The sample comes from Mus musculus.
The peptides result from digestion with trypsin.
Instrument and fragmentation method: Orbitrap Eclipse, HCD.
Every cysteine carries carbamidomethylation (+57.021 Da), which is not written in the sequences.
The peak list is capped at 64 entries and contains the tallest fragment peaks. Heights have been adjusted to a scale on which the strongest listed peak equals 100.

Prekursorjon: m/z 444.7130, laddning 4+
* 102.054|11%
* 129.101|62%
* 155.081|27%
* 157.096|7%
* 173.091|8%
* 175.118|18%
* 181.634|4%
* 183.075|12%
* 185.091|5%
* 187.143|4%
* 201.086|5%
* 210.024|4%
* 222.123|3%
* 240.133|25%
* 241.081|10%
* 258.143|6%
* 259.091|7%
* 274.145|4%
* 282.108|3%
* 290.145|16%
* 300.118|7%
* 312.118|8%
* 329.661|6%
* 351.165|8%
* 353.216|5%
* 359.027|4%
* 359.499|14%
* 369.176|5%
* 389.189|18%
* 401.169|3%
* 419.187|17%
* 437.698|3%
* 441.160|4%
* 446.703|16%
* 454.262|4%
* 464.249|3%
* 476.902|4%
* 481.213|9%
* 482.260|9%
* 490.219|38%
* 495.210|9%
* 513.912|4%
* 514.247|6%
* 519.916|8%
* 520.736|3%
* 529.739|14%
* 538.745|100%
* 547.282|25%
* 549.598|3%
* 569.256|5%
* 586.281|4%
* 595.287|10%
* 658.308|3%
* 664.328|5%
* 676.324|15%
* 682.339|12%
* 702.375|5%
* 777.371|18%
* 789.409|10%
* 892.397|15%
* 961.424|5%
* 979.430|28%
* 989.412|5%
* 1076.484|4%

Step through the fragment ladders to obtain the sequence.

Precursor (4+) at m/z 444.7130: neutral mass 1774.823 Da.

From a start of water plus a proton (19.018), the y ions read from the C-terminal end:
y1 175.118: +156.100 = R
y2 290.145: +115.027 = D
y3 419.187: +129.042 = E
y4 547.282: +128.095 = K
y5 676.324: +129.042 = E
y6 777.371: +101.047 = T
y7 892.397: +115.026 = D
y8 979.430: +87.033 = S
y9 1076.484: +97.054 = P
Last y ion to whole peptide (MH+): 699.35 = an unresolved gap

Sequence with mass gaps: [699.35]PSDTEKEDR.

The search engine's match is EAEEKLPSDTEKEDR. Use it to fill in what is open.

- EAEEKL: calculated 699.344, observed 699.35
Total: 1774.822 Da calculated, 1774.823 Da from the precursor.

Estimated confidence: firm
Peak assignments: y_1 175.118; y_2 290.145; y_3 419.187; y_4 547.282; y_4++ 274.145; y_5 676.324; y_6 777.371; y_6++ 389.189; y_7 892.397; y_7++ 446.703; y_8 979.430; y_8++ 490.219; y_9 1076.484; y_9++ 538.745; y_9+++ 359.499; y_10++ 595.287; y_14+++ 549.598; b_2 201.086; y_5-H2O 658.308; y_5-H2O++ 329.661; y_7-H2O++ 437.698; y_8-H2O 961.424; y_8-H2O++ 481.213; y_9-H2O++ 529.739; y_10-H2O++ 586.281; b_2-H2O 183.075; b_3-H2O 312.118; b_4-H2O 441.160; b_5-H2O 569.256; b_6-H2O 682.339; a_1 102.054; a_2 173.091; internal PS-CO 157.096; internal PS 185.091; internal EK-H2O 240.133; internal EE-H2O 241.081; internal EK 258.143; internal EE 259.091; internal PSD-H2O 282.108; internal PSD 300.118; internal PSDT 401.169